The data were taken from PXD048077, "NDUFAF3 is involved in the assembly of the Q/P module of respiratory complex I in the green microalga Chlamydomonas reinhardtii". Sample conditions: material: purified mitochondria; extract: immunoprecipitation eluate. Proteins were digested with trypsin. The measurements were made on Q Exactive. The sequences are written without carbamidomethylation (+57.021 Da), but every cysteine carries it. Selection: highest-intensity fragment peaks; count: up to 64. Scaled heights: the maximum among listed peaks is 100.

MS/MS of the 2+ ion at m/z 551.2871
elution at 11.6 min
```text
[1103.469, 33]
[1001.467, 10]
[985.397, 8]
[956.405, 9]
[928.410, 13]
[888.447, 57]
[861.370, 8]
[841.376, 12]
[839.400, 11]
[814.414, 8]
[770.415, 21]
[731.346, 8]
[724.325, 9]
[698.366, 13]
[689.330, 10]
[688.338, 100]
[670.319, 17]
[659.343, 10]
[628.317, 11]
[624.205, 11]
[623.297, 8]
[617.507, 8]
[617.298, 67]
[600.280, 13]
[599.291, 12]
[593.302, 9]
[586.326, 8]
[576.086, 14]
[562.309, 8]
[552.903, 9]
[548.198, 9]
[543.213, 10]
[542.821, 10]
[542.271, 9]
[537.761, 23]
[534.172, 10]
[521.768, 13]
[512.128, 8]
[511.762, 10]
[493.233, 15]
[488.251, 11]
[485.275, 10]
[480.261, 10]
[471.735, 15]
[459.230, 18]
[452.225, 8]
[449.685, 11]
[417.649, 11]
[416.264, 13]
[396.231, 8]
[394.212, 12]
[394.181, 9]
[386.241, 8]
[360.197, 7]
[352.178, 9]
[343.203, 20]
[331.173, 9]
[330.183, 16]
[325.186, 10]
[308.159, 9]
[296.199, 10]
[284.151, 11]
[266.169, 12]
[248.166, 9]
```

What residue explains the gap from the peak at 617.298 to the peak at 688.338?
Here the gap is 71.040, a match for alanine (A) with its residue mass of 71.037.

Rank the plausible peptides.
AAASLAEQANR - almost certain, 98%

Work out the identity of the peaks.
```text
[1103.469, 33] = n/a
[1001.467, 10] = n/a
[985.397, 8] = n/a
[956.405, 9] = n/a
[928.410, 13] = n/a
[888.447, 57] = y8
[861.370, 8] = n/a
[841.376, 12] = n/a
[839.400, 11] = n/a
[814.414, 8] = n/a
[770.415, 21] = n/a
[731.346, 8] = n/a
[724.325, 9] = n/a
[698.366, 13] = n/a
[689.330, 10] = n/a
[688.338, 100] = y6
[670.319, 17] = y6-H2O
[659.343, 10] = n/a
[628.317, 11] = n/a
[624.205, 11] = n/a
[623.297, 8] = n/a
[617.507, 8] = n/a
[617.298, 67] = y5
[600.280, 13] = y5-NH3
[599.291, 12] = y5-H2O
[593.302, 9] = n/a
[586.326, 8] = n/a
[576.086, 14] = n/a
[562.309, 8] = n/a
[552.903, 9] = n/a
[548.198, 9] = n/a
[543.213, 10] = n/a
[542.821, 10] = n/a
[542.271, 9] = parent-H2O++
[537.761, 23] = n/a
[534.172, 10] = n/a
[521.768, 13] = n/a
[512.128, 8] = n/a
[511.762, 10] = n/a
[493.233, 15] = n/a
[488.251, 11] = y4
[485.275, 10] = b6
[480.261, 10] = n/a
[471.735, 15] = y9-NH3++
[459.230, 18] = n/a
[452.225, 8] = n/a
[449.685, 11] = n/a
[417.649, 11] = n/a
[416.264, 13] = n/a
[396.231, 8] = b5-H2O
[394.212, 12] = n/a
[394.181, 9] = n/a
[386.241, 8] = n/a
[360.197, 7] = y3
[352.178, 9] = n/a
[343.203, 20] = n/a
[331.173, 9] = n/a
[330.183, 16] = n/a
[325.186, 10] = n/a
[308.159, 9] = n/a
[296.199, 10] = n/a
[284.151, 11] = n/a
[266.169, 12] = n/a
[248.166, 9] = n/a
```

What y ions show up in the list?
y3, y4, y5, y6 and y8.